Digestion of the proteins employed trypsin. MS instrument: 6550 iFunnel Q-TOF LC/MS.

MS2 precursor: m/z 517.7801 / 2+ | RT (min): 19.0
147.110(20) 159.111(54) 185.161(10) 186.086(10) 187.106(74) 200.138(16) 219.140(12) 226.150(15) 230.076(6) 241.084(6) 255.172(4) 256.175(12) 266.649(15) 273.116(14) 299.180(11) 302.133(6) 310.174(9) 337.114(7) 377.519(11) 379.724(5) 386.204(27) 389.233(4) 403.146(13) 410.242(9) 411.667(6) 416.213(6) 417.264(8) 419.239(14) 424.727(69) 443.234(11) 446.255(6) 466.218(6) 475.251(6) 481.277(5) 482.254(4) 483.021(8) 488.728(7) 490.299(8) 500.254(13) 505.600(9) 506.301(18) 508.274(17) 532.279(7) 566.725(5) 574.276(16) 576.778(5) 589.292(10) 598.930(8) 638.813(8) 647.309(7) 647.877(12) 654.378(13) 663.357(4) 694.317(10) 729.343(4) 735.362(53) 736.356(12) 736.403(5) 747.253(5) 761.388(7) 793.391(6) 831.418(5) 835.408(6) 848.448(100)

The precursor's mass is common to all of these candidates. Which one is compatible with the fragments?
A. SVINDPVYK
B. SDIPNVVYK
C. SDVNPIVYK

Answer: A
Compare the matched b and y ions: 7 for A, 2 for B and 3 for C.

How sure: very high
Fragment annotation: 147.11 y1, 310.17 y2, 506.30 y4, 735.36 y6, 848.45 y7, 424.73 y7²⁺, 187.11 b2, 831.42 y7-NH3, 416.21 y7-NH3²⁺, 159.11 a2, 230.08 internal ND